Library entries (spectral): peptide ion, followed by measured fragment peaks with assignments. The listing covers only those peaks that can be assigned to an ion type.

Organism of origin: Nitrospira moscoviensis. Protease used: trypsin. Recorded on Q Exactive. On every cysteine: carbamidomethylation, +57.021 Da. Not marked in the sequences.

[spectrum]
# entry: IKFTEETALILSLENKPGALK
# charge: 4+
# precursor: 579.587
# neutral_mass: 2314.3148
226.117 ... 2444 int. PGA
242.184 ... 1501 b2+
260.194 ... 1041 y2+
298.210 ... 1797 int. ALI
339.203 ... 2070 int. PGAL
372.222 ... 3816 b3-NH3+
428.747 ... 1241 y8++
485.306 ... 9999 y5+
519.293 ... 1794 y19++++
528.805 ... 5497 y10++
585.346 ... 5571 y11++
641.889 ... 1359 y12++
727.442 ... 3808 y7+
730.380 ... 3928 b6-H2O+
856.485 ... 5190 y8+
920.470 ... 3171 b8+
1033.558 ... 1889 b9+
1056.602 ... 5078 y10+
1169.685 ... 2104 y11+
Posterior probability: 0.90

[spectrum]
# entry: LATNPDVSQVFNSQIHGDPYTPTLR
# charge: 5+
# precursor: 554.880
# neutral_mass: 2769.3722
197.128 ... 377 int. TL-H2O
198.086 ... 544 int. TN-H2O
202.083 ... 307 int. NS
212.102 ... 538 int. NP
213.085 ... 1484 int. PD
215.137 ... 757 int. TL
216.097 ... 3996 int. TN
233.128 ... 391 int. PY-CO
243.654 ... 2932 y4++
261.121 ... 356 int. PY
262.117 ... 500 int. FN
271.175 ... 782 y2-NH3+
286.174 ... 329 b3+
288.202 ... 1129 y2+
294.178 ... 513 y5++
310.113 ... 1380 int. HGD
312.154 ... 1072 int. PDV
313.151 ... 367 int. TNP
315.165 ... 424 int. VSQ
327.128 ... 398 int. NPD
382.208 ... 742 b4-H2O+
389.249 ... 1559 y3+
400.219 ... 1228 b4+
423.194 ... 467 int. IHGD
468.293 ... 816 y4-H2O+
469.282 ... 590 y4-NH3+
477.211 ... 669 int. FNSQ
486.300 ... 9999 y4+
587.352 ... 1708 y5+
612.297 ... 2075 b6+
693.354 ... 390 b7-H2O+
711.354 ... 646 b7+
742.873 ... 615 y13++
799.900 ... 458 y14++
829.453 ... 1421 y7-H2O+
847.464 ... 2331 y7+
864.923 ... 510 y15-NH3++
873.441 ... 446 y15++
926.461 ... 420 b9+
1019.522 ... 646 y9+
1156.581 ... 566 y10+
Posterior probability: 0.98

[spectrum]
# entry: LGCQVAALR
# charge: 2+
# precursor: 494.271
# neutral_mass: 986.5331
72.081 ... 1055 immonium V
84.044 ... 297 immonium Q-NH3
86.097 ... 9999 immonium L/I
101.071 ... 913 immonium Q
112.087 ... 420 immonium R-NH3
133.042 ... 2378 immonium C(cam)
143.117 ... 576 a2+
157.133 ... 1378 int. AL-CO
158.092 ... 320 y1-NH3+
171.112 ... 638 b2+
175.118 ... 1841 y1+
185.128 ... 975 int. AL
190.064 ... 237 int. GC-CO
200.139 ... 286 int. QV-CO
218.058 ... 389 int. GC
228.133 ... 905 int. QV
271.175 ... 395 y2-NH3+
288.202 ... 365 y2+
289.095 ... 775 int. CQ
303.147 ... 162 a3+
331.143 ... 578 b3+
346.115 ... 386 int. GCQ
359.236 ... 657 y3+
400.709 ... 226 y7-NH3++
409.217 ... 155 y7++
430.275 ... 2341 y4+
529.344 ... 1728 y5+
640.370 ... 569 y6-NH3+
657.400 ... 1645 y6+
817.423 ... 373 y7+
857.418 ... 164 y8-NH3+
874.454 ... 1066 y8+
Posterior probability: 0.99

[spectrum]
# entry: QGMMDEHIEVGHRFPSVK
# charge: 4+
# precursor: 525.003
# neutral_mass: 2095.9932
147.112 ... 9999 y1+
169.060 ... 2136 b2-NH3+
246.181 ... 3393 y2+
300.100 ... 6088 b3-NH3+
364.120 ... 1780 int. DEH-H2O
382.135 ... 4008 int. DEH
406.148 ... 2539 b7-H2O++
464.256 ... 2373 y8++
469.263 ... 2300 y12+++
469.596 ... 3420 y12+++ M+1
513.799 ... 2854 y9++
545.185 ... 3503 b5-H2O+
577.334 ... 2759 y5+
578.314 ... 3708 y10++
594.295 ... 2517 y15+++
634.858 ... 7045 y11++
674.223 ... 3801 b6-H2O+
703.383 ... 3581 y12++
825.408 ... 2893 y14++
1155.614 ... 2308 y10+
Posterior probability: 0.99

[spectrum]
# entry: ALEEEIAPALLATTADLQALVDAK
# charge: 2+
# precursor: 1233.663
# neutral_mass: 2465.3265
169.096 ... 1615 int. AP
185.127 ... 4189 b2+
218.149 ... 3088 y2+
241.081 ... 3222 int. EE-H2O
243.133 ... 3942 int. LE
259.091 ... 6010 int. EE
282.180 ... 4455 int. IAP
314.170 ... 3493 b3+
333.175 ... 2583 y3+
353.217 ... 1744 int. IAPA
354.165 ... 2135 int. LEE-H2O
370.125 ... 2759 int. EEE-H2O
372.175 ... 4050 int. LEE
388.134 ... 4995 int. EEE
425.202 ... 3493 b4-H2O+
428.209 ... 1348 int. ADLQ
432.242 ... 1904 y4+
443.213 ... 5151 b4+
466.301 ... 1533 int. PALLA
501.220 ... 1662 int. LEEE
544.259 ... 1289 a5+
545.328 ... 1896 y5+
554.243 ... 3020 b5-H2O+
572.257 ... 7802 b5+
616.362 ... 3037 y6+
685.342 ... 2946 b6+
744.431 ... 1993 y7+
857.506 ... 4792 y8+
972.530 ... 2531 y9+
1245.660 ... 3696 y12+
1316.700 ... 3166 y13+
1710.979 ... 9999 y17+
1781.971 ... 1933 y18+
Posterior probability: 0.99

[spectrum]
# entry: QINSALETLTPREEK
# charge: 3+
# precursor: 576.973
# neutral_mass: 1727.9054
129.102 ... 9999 y1-H2O+
130.086 ... 3421 y1-NH3+
147.112 ... 6080 y1+
214.154 ... 2514 a2+
225.122 ... 873 b2-NH3+
242.149 ... 1378 b2+
258.143 ... 1363 y2-H2O+
487.271 ... 1404 y8++
496.249 ... 883 b5-H2O+
561.298 ... 962 y4+
608.328 ... 982 y10++
640.334 ... 773 y5-H2O+
658.348 ... 3738 y5+
738.374 ... 954 b7-H2O+
744.396 ... 702 y13++
744.891 ... 849 y13++ M+1
759.398 ... 2234 y6+
839.419 ... 1098 b8-H2O+
872.479 ... 1633 y7+
973.529 ... 2088 y8+
Posterior probability: 0.99